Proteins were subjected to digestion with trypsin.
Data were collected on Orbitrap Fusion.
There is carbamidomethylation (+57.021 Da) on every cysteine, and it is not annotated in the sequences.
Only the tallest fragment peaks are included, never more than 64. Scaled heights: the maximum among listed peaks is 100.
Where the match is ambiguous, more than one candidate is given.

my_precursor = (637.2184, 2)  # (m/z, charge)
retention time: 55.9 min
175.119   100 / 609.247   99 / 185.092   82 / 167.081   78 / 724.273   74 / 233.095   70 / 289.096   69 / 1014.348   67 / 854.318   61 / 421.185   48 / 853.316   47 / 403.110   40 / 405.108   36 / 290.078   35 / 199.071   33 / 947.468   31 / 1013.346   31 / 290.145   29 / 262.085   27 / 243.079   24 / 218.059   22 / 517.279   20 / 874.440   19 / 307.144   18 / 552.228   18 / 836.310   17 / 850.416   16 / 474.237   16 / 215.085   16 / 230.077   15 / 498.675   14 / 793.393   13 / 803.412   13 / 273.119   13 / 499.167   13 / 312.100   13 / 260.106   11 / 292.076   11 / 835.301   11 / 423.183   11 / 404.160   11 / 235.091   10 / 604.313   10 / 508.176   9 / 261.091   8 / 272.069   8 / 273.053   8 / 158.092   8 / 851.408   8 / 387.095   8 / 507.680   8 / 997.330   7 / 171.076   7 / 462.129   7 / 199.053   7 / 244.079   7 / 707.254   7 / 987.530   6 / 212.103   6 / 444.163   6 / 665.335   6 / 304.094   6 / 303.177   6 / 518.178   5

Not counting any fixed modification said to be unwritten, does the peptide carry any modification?
No, nothing to report.

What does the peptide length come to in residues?
The peptide is 10 residues long.

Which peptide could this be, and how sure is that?
EMCEDGMMDR
Certainty: 0.99

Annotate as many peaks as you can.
[(175.119, "y1 +R"), (290.145, "y2 +D"), (421.185, "y3 +M"), (552.228, "y4 +M"), (609.247, "y5 +G"), (724.273, "y6 +D"), (853.316, "y7 +E"), (1013.346, "y8 +C"), (261.091, "b2 +EM"), (158.092, "y1-NH3"), (273.119, "y2-NH3"), (404.160, "y3-NH3"), (707.254, "y6-NH3"), (835.301, "y7-H2O"), (243.079, "b2-H2O"), (403.110, "b3-H2O"), (233.095, "a2"), (262.085, "int. CE-CO"), (272.069, "int. CE-H2O"), (290.078, "int. CE"), (292.076, "int. MC"), (304.094, "int. DGM"), (387.095, "int. CED-H2O"), (405.108, "int. CED"), (462.129, "int. CEDG")]